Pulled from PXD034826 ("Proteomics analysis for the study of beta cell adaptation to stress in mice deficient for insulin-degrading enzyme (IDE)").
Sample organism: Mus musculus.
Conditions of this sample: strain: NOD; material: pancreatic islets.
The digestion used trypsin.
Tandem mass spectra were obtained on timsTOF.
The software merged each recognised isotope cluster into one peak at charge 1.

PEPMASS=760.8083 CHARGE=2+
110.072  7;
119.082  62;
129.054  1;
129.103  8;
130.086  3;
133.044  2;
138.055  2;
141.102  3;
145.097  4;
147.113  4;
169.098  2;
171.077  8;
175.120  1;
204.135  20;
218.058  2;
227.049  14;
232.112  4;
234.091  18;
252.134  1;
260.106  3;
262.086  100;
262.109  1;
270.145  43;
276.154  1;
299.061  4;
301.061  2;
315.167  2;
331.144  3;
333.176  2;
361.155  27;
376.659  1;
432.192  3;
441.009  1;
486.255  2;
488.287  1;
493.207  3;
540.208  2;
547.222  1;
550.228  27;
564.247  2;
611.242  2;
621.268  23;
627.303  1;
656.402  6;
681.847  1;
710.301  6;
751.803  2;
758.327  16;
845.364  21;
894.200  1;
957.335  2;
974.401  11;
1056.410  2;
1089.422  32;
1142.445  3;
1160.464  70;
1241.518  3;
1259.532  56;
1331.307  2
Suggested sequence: TC[+57.0215]VADESHAGC[+57.0215]E[+57.0215]K - 0.75
Ions assigned: 147.113 y1, 333.176 y2, 493.207 y3, 550.228 y4, 621.268 y5, 758.327 y6, 845.364 y7, 974.401 y8, 1089.422 y9, 1160.464 y10, 1259.532 y11, 262.086 b2, 361.155 b3, 432.192 b4, 547.222 b5, 129.103 y1-H2O, 130.086 y1-NH3, 315.167 y2-H2O, 1142.445 y10-H2O, 1241.518 y11-H2O, 234.091 a2, 751.803 precursor-H2O++, 218.058 internal GC[+57.0215], 232.112 internal C[+57.0215]V-CO, 260.106 internal C[+57.0215]V, 331.144 internal C[+57.0215]VA, 110.072 Imm-H, 133.044 Imm-C(cam)